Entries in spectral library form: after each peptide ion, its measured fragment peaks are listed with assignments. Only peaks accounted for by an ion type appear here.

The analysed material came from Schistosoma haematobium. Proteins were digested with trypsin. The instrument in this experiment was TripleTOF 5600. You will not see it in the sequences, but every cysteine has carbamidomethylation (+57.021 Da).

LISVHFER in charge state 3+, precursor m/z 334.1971
199.19 603 a2+
227.18 90 b2+
287.14 27 y2-NH3+
304.17 151 y2+
306.16 155 int(SVH-H2O)
324.17 174 int(SVH)
396.17 70 int(HFE-H2O)
414.18 27 int(HFE)
434.22 67 y3-NH3+
451.24 999 y3+
471.24 29 int(SVHF)
571.26 34 y4-NH3+
588.29 876 y4+
687.36 164 y5+
756.39 35 y6-H2O+
757.37 26 y6-NH3+
774.40 221 y6+
869.47 36 y7-H2O+
887.48 600 y7+
1000.58 399 precursor+
Posterior probability: 99%